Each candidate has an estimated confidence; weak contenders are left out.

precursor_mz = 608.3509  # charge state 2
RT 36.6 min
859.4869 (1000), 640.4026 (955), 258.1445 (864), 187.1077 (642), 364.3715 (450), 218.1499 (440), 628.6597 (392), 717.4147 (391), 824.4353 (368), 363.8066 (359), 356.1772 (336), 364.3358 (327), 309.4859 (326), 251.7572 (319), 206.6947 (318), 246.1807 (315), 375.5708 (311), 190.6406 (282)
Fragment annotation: 246.18 [y2], 717.41 [y7], 859.49 [y9], 187.11 [b2], 258.14 [b3]
Proposed sequence: SVAVAAAAISEKV
Reliability: 0.90
Lower-ranked matches: none found
Mods: none
Monoisotopic mass: 1214.6871 Da
Precursor error: +0.2 ppm
Explained intensity: 38%
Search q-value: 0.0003
Source protein: Ubiquinol-cytochrome c chaperone domain-containing protein (CTHT_0025120, G0S5Q7)
Protein positions: 318-330
Taxon: Chaetomium thermophilum
Order taken from the database: S1-V2, A7-E11, K12-V13

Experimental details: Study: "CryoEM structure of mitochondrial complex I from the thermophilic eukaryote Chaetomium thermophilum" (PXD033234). The sample derives from Thermochaetoides thermophila. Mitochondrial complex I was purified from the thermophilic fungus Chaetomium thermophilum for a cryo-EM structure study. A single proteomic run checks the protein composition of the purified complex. Digestion protease: trypsin. Instrument: Orbitrap Fusion Lumos; fragmentation: HCD.